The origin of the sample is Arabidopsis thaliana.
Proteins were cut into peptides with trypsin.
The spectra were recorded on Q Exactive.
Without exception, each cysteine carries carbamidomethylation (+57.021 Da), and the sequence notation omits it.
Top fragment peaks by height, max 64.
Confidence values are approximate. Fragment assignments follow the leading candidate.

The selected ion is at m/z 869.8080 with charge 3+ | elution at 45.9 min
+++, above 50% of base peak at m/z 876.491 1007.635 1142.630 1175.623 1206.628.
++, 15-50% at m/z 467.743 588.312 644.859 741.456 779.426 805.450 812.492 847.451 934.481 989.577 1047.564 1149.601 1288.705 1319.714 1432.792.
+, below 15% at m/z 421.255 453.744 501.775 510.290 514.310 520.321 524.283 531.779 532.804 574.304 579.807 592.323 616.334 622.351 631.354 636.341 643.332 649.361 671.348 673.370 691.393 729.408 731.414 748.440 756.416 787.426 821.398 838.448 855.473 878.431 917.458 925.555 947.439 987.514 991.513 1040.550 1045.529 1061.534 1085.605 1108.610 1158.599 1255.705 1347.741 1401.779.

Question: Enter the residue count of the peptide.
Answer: 24 residues.

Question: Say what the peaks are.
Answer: y4 at 520.32; y5 +E at 649.36; y6 +V at 748.44; y7 +G at 805.45; y8 +A at 876.49; y9 +L at 989.58; y10 +C at 1149.60; y11 +G at 1206.63; y12 +L at 1319.71; y13 +L at 1432.79; b4 at 421.26; b6 +GN at 592.32; b7 +V at 691.39; b9 +NE at 934.48; b9++ at 467.74; b10 +L at 1047.56; b10++ at 524.28; b11 +Q at 1175.62; b11++ at 588.31; b12 +L at 1288.71; b12++ at 644.86; b13 +L at 1401.78; y5-H2O at 631.35; y6-NH3 at 731.41; y7-CH4SO at 741.46; y8-CH4SO at 812.49; y10-CH4SO at 1085.61; y11-CH4SO at 1142.63; b6-H2O at 574.30; b8-H2O at 787.43; b9-NH3 at 917.46; b11-NH3 at 1158.60; b11-NH3++ at 579.81; b12-NH3++ at 636.34

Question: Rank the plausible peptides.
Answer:
1) IGHLGNVNELQLLGCLAGVEM[Oxidation]ILK [high]

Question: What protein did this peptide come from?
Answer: Serine--glyoxylate aminotransferase (AGT1, Q56YA5), residues 348 to 371; number of other genes with the same peptide: 1.

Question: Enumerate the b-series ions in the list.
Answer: b4, b6, b7, b9, b10, b11, b12 and b13.